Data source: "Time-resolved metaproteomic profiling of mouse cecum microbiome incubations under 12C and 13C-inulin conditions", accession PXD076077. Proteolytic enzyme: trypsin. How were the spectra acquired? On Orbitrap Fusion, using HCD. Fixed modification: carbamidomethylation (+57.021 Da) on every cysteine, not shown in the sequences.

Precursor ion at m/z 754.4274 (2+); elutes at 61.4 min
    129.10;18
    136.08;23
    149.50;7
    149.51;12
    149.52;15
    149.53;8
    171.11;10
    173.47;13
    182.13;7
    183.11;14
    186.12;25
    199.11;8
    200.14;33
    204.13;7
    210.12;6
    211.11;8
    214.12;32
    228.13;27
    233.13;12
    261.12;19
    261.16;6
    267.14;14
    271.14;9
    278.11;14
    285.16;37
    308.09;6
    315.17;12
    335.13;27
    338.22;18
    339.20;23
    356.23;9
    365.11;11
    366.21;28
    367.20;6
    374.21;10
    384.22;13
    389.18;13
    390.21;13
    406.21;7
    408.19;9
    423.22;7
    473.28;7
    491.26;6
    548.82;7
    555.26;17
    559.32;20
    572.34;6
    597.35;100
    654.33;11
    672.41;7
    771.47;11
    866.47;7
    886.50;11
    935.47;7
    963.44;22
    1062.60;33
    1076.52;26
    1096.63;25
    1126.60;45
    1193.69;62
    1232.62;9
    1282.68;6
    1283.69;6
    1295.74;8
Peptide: NVTPPIDVLPSLSR
Probability correct: 99%
Theoretical neutral mass: 1506.8406 Da
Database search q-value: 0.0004
Precursor neutral mass: 1506.840 Da
Stretches of unproven order: N1-V2, P5-I6, P10-R14
Fragment assignments: y(5) (559.32), y(6) (672.41), y(7) (771.47), y(8) (886.50), y(10) (1096.63), y(10)++ (548.82), y(11) (1193.69), y(11)++ (597.35), b(2) (214.12), b(3) (315.17), b(5)-H2O (491.26), a(2) (186.12), int(PPID) (423.22)
Further peaks fit a co-eluting peptide: QVGVPYIVVFM(ox)NK (2+, m/z 755.41): b(2) (228.13), y(2) (261.16), b(3) (285.16), b(4) (384.22), y(3) (408.19), y(4) (555.26), y(5) (654.33), y(7) (866.47), y(9) (1126.60), y(11) (1282.68)